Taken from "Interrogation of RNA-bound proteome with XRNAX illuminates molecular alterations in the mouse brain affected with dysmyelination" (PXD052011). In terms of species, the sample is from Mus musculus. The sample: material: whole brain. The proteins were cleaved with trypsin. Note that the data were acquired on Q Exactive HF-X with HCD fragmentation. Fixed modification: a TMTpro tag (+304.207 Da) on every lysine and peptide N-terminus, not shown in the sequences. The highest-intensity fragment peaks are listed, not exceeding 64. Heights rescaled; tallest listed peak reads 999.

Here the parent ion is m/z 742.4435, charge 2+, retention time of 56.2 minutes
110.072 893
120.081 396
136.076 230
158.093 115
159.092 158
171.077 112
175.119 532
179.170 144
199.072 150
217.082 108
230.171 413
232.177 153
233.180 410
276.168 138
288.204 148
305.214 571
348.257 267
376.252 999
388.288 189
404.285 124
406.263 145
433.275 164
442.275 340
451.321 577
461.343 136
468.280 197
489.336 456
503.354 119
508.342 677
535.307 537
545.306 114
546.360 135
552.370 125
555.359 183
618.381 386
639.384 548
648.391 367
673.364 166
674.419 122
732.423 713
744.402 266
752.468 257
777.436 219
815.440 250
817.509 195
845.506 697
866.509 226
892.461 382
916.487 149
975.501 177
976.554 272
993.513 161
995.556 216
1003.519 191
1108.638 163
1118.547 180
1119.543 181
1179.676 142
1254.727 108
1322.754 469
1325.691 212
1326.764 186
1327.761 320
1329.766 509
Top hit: AIENLMGK
Confidence: 99%
PTMs: only the fixed ones
Formula: C53[13C]14H116N12[15N]4O18S
Calculated mass: 1482.8725 Da
Bonds covered: 7 of 7
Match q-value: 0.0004
Source protein: Remodeling and spacing factor 1 (Rsf1, E9PWW9)
Taxon: Mus musculus
Precursor neutral mass: 1482.872 Da
Peak labels: 305.214 [intact tag], 348.257 [a1], 376.252 [b1], 451.321 [y1], 461.343 [a2], 489.336 [b2], 508.342 [y2], 618.381 [b3], 639.384 [y3], 732.423 [b4], 752.468 [y4], 817.509 [a5], 845.506 [b5], 866.509 [y5], 976.554 [b6], 995.556 [y6], 1108.638 [y7]